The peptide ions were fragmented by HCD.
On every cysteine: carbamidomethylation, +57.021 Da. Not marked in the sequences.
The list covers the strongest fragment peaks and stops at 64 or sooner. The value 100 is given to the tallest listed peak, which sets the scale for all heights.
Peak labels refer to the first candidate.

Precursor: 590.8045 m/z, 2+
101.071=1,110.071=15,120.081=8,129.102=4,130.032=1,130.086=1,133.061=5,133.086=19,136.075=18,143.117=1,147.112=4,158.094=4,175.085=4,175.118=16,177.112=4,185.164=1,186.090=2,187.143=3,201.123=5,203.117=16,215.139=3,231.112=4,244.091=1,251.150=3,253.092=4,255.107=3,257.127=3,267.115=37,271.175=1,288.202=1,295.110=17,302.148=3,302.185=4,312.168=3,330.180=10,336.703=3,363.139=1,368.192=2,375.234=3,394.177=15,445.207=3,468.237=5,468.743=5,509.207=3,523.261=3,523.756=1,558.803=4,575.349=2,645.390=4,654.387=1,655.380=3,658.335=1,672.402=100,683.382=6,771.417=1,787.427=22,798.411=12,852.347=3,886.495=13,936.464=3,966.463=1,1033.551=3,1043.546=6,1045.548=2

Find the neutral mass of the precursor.
That works out to 1179.594 Da: (m/z − 1.00728) × 2.

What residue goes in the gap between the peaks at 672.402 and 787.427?
Spacing 115.025 -> aspartate (D), residue mass 115.027.

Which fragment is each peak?
175.118 → y1 +R
375.234 → y3 +TV
575.349 → y5 +SL
672.402 → y6 +P
336.703 → y6^2
787.427 → y7 +D
886.495 → y8 +V
295.110 → b2 +M(ox)F
394.177 → b3 +V
509.207 → b4 +D
158.094 → y1-NH3
654.387 → y6-H2O
655.380 → y6-NH3
231.112 → b2-CH4SO
330.180 → b3-CH4SO
445.207 → b4-CH4SO
267.115 → a2
558.803 → prec-CH4SO^2
187.143 → internal LT-CO
201.123 → internal SL
215.139 → internal LT
120.081 → immonium F

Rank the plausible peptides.
M(ox)FVDPSLTVR
Reliability: 99%
Other possibilities: nothing close

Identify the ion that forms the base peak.
The signal at m/z 672.402 corresponds to y6, namely the last 6 residues (PSLTVR), charge 1+.

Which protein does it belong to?
Anterior gradient protein 2 homolog (AGR2, O95994), residues 129 to 138; number of other genes with the same peptide: 1.

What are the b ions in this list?
b2, b3 and b4.

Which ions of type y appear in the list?
y1, y3, y5, y6, y7 and y8.